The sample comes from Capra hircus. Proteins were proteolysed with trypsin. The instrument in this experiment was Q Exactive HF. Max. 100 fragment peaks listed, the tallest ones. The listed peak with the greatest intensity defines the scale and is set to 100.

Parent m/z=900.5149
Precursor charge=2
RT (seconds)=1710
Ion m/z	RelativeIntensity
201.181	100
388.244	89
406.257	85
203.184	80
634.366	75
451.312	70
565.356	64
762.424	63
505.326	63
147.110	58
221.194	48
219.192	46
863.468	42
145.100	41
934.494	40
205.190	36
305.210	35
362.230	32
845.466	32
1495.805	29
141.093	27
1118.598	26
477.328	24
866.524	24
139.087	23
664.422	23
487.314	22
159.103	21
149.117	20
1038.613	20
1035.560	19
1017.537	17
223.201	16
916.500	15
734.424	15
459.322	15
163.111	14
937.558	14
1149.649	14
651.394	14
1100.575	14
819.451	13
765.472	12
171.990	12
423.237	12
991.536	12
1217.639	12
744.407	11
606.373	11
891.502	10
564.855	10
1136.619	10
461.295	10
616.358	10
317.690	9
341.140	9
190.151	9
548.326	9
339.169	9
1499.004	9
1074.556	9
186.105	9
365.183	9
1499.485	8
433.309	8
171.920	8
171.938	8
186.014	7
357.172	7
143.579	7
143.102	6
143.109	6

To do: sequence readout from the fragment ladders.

Charge 2+ and m/z 900.5149 put the neutral mass of the precursor at 1799.015 Da.

In the y series, reading runs from the C-terminus and begins at water plus a proton (19.018):
y1 451.312: +432.294 = K(+304.21)
y2 565.356: +114.044 = N
y3 664.422: +99.066 = V
y4 765.472: +101.050 = T
y5 866.524: +101.052 = T
y6 937.558: +71.034 = A
y7 1038.613: +101.055 = T
Gap between the last y ion and the whole peptide (MH+): 761.41 = residues not identified by this step

Reading from the N-terminal end, the b series starts at a proton (1.007):
b1 406.257: +405.250 = T with the terminal +304.21
b2 505.326: +99.069 = V
b3 634.366: +129.040 = E
b4 762.424: +128.058 = Q
b5 863.468: +101.044 = T
b6 934.494: +71.026 = A
b7 1035.560: +101.066 = T
b8 1136.619: +101.059 = T
Remainder from the last b ion to MH+ minus water: 645.39 = residues not identified by this step

The matched peptide is [iTRAQ8plex]-TVEQTATTVNK[iTRAQ8plex], calculated mass 1799.025 Da.

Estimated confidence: very high
Ion assignments: 406.257 b1; 634.366 b3; 451.312 y1; 565.356 y2; 762.424 b4; 505.326 b2; 863.468 b5; 934.494 b6; 305.210 whole tag; 845.466 b5-H2O; 1118.598 b8-H2O; 477.328 a2; 866.524 y5; 664.422 y3; 487.314 b2-H2O; 1038.613 y7; 1035.560 b7; 1017.537 b7-H2O; 916.500 b6-H2O; 734.424 a4; 937.558 y6; 1149.649 y8-NH3; 765.472 y4; 1217.639 b9-H2O; 744.407 b4-H2O; 606.373 a3; 891.502 prec-H2O²⁺; 1136.619 b8; 616.358 b3-H2O; 548.326 y2-NH3; 357.172 VEQ internal